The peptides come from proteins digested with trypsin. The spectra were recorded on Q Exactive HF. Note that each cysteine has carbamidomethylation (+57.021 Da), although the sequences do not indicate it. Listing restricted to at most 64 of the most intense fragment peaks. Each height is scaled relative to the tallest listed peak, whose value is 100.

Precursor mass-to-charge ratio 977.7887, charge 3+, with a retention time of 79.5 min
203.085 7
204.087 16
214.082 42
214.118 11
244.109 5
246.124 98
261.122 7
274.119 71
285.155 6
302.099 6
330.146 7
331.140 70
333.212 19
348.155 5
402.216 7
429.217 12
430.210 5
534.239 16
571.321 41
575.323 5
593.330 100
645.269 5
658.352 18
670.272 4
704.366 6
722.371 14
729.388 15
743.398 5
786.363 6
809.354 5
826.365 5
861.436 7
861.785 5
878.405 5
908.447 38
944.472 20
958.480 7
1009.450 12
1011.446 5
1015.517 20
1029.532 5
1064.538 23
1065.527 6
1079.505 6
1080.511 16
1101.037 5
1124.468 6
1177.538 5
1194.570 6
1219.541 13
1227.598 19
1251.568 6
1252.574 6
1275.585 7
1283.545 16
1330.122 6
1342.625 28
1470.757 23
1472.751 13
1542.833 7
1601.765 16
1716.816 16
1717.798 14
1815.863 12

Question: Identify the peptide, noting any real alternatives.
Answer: SWGVDGETGNIVDMKDYGVWEPYSVK
Assignment confidence: almost certain

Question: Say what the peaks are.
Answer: 333.212 [y3], 593.330 [y5], 722.371 [y6], 908.447 [y7], 1064.538 [y9], 1227.598 [y10], 1342.625 [y11], 1601.765 [y13], 1716.816 [y14], 1815.863 [y15], 1101.037 [y19++], 1251.568 [y22++], 274.119 [b2], 331.140 [b3], 430.210 [b4], 575.323 [y5-H2O], 704.366 [y6-H2O], 786.363 [b15-H2O++], 246.124 [a2], 402.216 [a4], 244.109 [int. WG], 261.122 [int. PY], 285.155 [int. GNI], 302.099 [int. DGE], 330.146 [int. PYS-H2O], 348.155 [int. PYS]

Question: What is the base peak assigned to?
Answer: The annotation at m/z 593.330 is y5, which stands for the last 5 residues (PYSVK), charge 1+.

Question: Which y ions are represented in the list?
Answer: y3, y5, y6, y7, y9, y10, y11, y13, y14, y15, y19 and y22.

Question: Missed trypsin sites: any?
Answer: 1, after K15.